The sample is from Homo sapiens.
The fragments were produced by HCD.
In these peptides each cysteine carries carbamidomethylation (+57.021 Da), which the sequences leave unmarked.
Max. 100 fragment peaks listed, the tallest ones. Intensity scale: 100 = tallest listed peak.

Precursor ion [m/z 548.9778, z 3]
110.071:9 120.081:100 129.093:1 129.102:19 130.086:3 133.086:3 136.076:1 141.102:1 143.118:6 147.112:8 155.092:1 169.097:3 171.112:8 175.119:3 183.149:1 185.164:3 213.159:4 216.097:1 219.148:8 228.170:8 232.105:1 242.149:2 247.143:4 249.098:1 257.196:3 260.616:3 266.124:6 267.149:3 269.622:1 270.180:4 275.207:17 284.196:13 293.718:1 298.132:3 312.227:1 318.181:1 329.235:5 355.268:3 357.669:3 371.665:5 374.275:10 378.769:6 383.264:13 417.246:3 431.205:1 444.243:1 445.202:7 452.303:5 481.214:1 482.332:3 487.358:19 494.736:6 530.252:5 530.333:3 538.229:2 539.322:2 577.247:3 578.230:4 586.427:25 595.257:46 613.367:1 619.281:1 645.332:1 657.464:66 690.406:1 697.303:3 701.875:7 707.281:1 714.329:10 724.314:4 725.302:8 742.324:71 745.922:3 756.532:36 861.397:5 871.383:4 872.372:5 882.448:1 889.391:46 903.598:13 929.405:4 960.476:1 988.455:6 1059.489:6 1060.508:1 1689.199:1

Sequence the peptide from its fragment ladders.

Precursor (3+) at m/z 548.9778: neutral mass 1643.912 Da.

y series from the C-terminal end, starting value H2O + H+ (19.018):
y1 147.112: +128.094 = K
y2 275.207: +128.095 = K
y3 374.275: +99.068 = V
y4 487.358: +113.083 = L/I
y5 586.427: +99.069 = V
y6 657.464: +71.037 = A
y7 756.532: +99.068 = V
y8 903.598: +147.066 = F
Remainder from the last y ion to MH+: 741.32 = an unread stretch

b series | from N-terminus | start H+ (1.007):
b2 266.124: +265.117 = possibly H + Q
b4 481.214: +215.090 = possibly N + T, or Q + S
b? 595.257: +114.043 = tentatively N, or G + G
b? 742.324: +147.067 = F
b? 889.391: +147.067 = F
b? 988.455: +99.064 = V
b? 1059.489: +71.034 = A

Result: (265.117 Da)(215.090 Da)(114.043 Da)FFVAVLVKK, incomplete where a mass is shown. Each L may be isoleucine.

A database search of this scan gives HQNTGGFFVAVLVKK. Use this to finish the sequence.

265.117: HQ, 265.117 by calculation
215.090: NT, 215.091 by calculation
114.043: GG, 114.043 by calculation
Peptide mass: 1643.915 Da (calculated).

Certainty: 0.99
Peak labels: F immonium (120.081); b7+ (742.324); y6+ (657.464); b8+ (889.391); b6+ (595.257); y7+ (756.532); y5+ (586.427); y4+ (487.358); y1-H2O+ (129.102); y2+ (275.207); y8+ (903.598); int VAVL (383.264); int AVL (284.196); a7+ (714.329); y3+ (374.275); H immonium (110.071); int VK (228.170); int FV-CO (219.148); y1+ (147.112); b7-NH3+ (725.302); int VA (171.112); b8++ (445.202); y7++ (378.769); int VA-CO (143.118); b2+ (266.124); b9++ (494.736); b10+ (1059.489); b9+ (988.455); b10++ (530.252); b7++ (371.665); a8+ (861.397); b8-NH3+ (872.372); y6++ (329.235); y8++ (452.303); b8-H2O+ (871.383); int VL (213.159); int FV (247.143); b6-NH3+ (578.230); b7-H2O+ (724.314); int VAV (270.180); y2-H2O+ (257.196); y1-NH3+ (130.086); b6++ (298.132); b6-H2O+ (577.247); int VL-CO (185.164); b5-H2O++ (260.616); y14-NH3++ (745.922); int FVAV (417.246); int FVA (318.181); b4+ (481.214); b5++ (269.622); b4-H2O++ (232.105); int NT (216.097); y5++ (293.718); int VLV (312.227); b2-NH3+ (249.098); y13++ (690.406)